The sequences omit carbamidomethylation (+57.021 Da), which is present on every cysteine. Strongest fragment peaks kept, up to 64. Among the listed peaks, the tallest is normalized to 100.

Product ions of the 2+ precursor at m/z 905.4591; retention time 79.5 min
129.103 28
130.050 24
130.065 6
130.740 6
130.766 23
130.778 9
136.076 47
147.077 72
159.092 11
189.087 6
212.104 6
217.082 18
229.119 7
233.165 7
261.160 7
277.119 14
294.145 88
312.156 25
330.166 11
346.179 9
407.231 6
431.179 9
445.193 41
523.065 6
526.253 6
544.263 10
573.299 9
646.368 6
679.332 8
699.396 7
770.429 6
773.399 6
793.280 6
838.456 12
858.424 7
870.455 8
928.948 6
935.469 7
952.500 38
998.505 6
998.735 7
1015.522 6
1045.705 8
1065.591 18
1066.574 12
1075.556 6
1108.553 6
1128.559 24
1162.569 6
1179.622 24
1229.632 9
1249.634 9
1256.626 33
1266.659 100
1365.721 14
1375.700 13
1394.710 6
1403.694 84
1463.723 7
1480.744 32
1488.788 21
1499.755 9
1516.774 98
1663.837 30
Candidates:
  DTIDVSNLNRQFLFQ (secure, 99%)
Modifications: none
Monoisotopic mass: 1808.9057 Da
Error: -1.1 ppm
Bonds covered: 13 of 14
Observed mass: 1808.904 Da
Residues whose order the peaks leave open: D1-T2
Explained peaks: y1 = 147.08 | y2 = 294.15 | y3 = 407.23 | y6 = 838.46 | y7 = 952.50 | y8 = 1065.59 | y9 = 1179.62 | y10 = 1266.66 | y11 = 1365.72 | y12 = 1480.74 | b2 = 217.08 | b3 = 330.17 | b4 = 445.19 | b5 = 544.26 | b8 = 858.42 | b10 = 1128.56 | b11 = 1256.63 | b12 = 1403.69 | b13 = 1516.77 | b14 = 1663.84 | y1-NH3 = 130.05 | y2-NH3 = 277.12 | y7-NH3 = 935.47 | y10-NH3 = 1249.63 | y12-NH3 = 1463.72 | b3-H2O = 312.16 | b5-H2O = 526.25 | b13-NH3 = 1499.76 | a2 = 189.09 | a12 = 1375.70 | a13 = 1488.79 | internal ID = 229.12 | internal FL-CO = 233.17 | internal FL = 261.16

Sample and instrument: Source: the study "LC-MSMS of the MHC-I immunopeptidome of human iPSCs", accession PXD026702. Species: Homo sapiens. Peptides analyzed as is, no protease digest. The instrument was Q Exactive HF.